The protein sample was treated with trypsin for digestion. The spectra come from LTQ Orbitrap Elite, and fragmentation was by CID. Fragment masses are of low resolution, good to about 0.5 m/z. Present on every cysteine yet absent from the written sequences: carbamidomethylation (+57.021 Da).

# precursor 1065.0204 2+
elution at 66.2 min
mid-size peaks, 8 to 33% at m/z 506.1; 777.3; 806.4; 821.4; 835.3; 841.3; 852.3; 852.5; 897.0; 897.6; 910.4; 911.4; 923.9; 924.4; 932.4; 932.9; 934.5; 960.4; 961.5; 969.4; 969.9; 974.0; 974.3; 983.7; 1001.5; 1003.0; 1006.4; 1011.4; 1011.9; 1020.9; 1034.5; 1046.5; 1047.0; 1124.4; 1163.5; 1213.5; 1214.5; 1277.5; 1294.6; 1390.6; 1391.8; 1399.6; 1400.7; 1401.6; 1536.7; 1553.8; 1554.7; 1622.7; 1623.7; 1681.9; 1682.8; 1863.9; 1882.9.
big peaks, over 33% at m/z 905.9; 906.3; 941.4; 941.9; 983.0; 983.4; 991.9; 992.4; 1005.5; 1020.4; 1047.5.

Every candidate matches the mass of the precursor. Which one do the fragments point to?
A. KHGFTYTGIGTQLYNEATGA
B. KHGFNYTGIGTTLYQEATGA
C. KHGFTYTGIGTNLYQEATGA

Pick C, KHGFTYTGIGTNLYQEATGA. b and y ions that find a matching peak: 12 for A, 12 for B and 17 for C.

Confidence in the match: almost certain, 99%
Peak labels: b18++ or y19-H2O++ (991.9); b17++ (941.4); b9 (1005.5); b16++ (905.9); b19++ (1020.4); b13 (1390.6); b14 (1553.8); b9 isotope (1006.4); b13 isotope (1391.8); b15 (1681.9); b14 isotope (1554.7); b7 or y8-NH3 (835.3); b15 isotope (1682.8); b11 (1163.5); b12 or y13-NH3 (1277.5); y13 (1294.6); y18 (1863.9); y11 (1124.4); y8 (852.3); b14-NH3 (1536.7)